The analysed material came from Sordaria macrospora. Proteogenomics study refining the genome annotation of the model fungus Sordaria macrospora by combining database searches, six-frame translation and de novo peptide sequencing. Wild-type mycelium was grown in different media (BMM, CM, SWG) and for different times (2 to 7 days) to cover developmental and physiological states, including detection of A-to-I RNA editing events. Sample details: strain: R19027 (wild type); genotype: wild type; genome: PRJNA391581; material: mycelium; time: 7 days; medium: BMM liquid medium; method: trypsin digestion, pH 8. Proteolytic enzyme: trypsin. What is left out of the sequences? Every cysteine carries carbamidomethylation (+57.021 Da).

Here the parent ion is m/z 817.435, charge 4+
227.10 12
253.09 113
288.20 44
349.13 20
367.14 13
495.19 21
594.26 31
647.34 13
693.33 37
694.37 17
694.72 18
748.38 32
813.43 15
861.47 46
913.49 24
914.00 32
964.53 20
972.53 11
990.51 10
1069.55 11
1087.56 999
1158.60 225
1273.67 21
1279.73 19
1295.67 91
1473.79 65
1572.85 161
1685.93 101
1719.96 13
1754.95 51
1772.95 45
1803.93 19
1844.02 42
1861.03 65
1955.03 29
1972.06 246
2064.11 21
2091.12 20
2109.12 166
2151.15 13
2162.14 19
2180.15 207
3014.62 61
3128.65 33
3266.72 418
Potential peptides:
#1 HDNGAVVPLRVDTVVISAQHAPEITTEELR	99%
Modified residues: none; Molecular formula: C141H232N42O47; Theoretical neutral mass: 3265.7055 Da; Matched intensity: 93%; Bond coverage: 19 of 29; Protein match: S-adenosylmethionine synthase (SMACR_04316, A0A8S8ZY57); Protein positions: 189-218; Observed mass: 3265.711 Da
Matched peaks: internal PE at 227.10 | b2 at 253.09 | y2 at 288.20 | b3-18 at 349.13 | b3 at 367.14 | b5 at 495.19 | b6 at 594.26 | y5 at 647.34 | b7 at 693.33 | y6 at 748.38 | y7 at 861.47 | b18-18(2+) at 913.49 | b18-17(2+) at 914.00 | y8 at 990.51 | y9-18 at 1069.55 | y9 at 1087.56 | y10 at 1158.60 | b12 at 1273.67 | y11 at 1295.67 | b14 at 1473.79 | b15 at 1572.85 | b16 at 1685.93 | b17-18 at 1754.95 | b17 at 1772.95 | b18 at 1844.02 | b19-17 at 1955.03 | b19 at 1972.06 | b20-18 at 2091.12 | b20 at 2109.12 | b21-18 at 2162.14 | b21 at 2180.15 | y28 at 3014.62 | p at 3266.72